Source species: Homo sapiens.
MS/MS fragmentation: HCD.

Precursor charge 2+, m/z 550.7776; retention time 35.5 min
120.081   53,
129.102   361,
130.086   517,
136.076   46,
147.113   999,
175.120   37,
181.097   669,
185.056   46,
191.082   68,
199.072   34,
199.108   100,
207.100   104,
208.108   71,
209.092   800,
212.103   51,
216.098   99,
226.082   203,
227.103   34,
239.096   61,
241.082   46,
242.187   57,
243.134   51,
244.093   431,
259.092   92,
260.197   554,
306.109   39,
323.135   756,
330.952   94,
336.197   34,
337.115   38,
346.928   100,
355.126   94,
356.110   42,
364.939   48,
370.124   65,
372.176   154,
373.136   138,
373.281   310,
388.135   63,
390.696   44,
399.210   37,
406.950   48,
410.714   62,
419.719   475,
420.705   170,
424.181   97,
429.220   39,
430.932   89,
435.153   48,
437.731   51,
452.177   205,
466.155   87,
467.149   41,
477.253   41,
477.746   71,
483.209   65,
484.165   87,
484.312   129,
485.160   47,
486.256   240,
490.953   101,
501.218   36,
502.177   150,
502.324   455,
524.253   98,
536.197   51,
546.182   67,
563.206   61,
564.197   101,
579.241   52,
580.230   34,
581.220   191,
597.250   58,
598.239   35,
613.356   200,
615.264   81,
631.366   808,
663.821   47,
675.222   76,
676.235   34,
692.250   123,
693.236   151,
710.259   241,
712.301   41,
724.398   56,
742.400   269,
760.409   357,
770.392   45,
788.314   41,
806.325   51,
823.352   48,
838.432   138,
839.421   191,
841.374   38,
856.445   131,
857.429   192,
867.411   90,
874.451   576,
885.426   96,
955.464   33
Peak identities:
147.113: y1
631.366: y5
209.092: b2-H2O
323.135: b3-H2O
874.451: y7
260.197: y2
130.086: y1-NH3
502.324: y4
244.093: int. NE
129.102: y1-H2O
760.409: y6
373.281: y3
742.400: y6-H2O
710.259: b6-H2O
486.256: y8 2+
452.177: b4-H2O
226.082: int. NE-H2O
613.356: y5-H2O
857.429: y7-NH3
581.220: b5-H2O
372.176: int. EEL
502.177: int. NEEE
373.136: int. NEE
856.445: y7-H2O
484.312: y4-H2O
199.108: a2
216.098: int. NE-CO
355.126: int. NEE-H2O
259.092: int. EE
477.746: y8-NH3 2+
370.124: int. EEE-H2O
388.135: int. EEE
242.187: y2-H2O
212.103: int. PN
243.134: int. EL
437.731: y7 2+
823.352: b7-H2O
241.082: int. EE-H2O
477.253: y8-H2O 2+
429.220: y7-NH3 2+
501.218: int. EEEL
227.103: b2
Interpretation: EPNEEELIK (firm, 99%)
Modifications: none; Theoretical neutral mass: 1099.5397 Da; Intensity explained: 68%; Protein: Flap endonuclease 1 (FEN1, P39748); Organism: Homo sapiens; Order not fixed by the main ion series: none